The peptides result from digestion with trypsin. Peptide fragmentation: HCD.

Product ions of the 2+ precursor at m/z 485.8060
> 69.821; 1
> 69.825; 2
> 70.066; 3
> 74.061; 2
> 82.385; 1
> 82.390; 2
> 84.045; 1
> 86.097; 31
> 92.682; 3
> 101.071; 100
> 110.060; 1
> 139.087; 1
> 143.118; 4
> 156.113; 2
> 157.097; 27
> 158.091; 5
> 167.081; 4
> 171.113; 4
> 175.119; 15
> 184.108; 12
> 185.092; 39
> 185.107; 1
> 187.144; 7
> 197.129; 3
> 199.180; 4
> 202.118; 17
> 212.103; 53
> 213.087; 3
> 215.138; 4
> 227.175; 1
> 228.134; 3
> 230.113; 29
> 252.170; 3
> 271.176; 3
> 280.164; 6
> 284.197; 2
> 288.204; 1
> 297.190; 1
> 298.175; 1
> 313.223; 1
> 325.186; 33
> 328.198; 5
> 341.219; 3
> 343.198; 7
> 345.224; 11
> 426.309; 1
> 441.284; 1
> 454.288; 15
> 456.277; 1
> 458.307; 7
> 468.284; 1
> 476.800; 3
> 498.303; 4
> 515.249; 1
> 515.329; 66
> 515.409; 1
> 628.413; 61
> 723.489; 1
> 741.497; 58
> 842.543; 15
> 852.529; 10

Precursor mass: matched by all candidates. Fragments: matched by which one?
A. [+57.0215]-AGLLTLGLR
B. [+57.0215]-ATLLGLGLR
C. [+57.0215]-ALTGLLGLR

B ([+57.0215]-ATLLGLGLR). Totals of matched b and y ions: 5 for A, 11 for B and 7 for C.

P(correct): 85%
Peak annotations: 101.071: a1, 515.329: y5, 628.413: y6, 741.497: y7, 212.103: b2-H2O, 325.186: b3-H2O, 86.097: imm L/I, 230.113: b2, 202.118: a2, 842.543: y8, 175.119: y1, 345.224: y3, 458.307: y4, 343.198: b3, 187.144: int TL-CO, 158.091: y1-NH3, 328.198: y3-NH3, 498.303: y5-NH3, 215.138: int TL, 199.180: int LL-CO, 143.118: int LG-CO, 171.113: int LG, 228.134: int GLG, 341.219: int LGLG, 271.176: y2-NH3, 197.129: int TL-H2O, 476.800: precursor-H2O++, 74.061: imm T, 284.197: int LLG, 441.284: y4-NH3, 227.175: int LL, 288.204: y2, 456.277: b4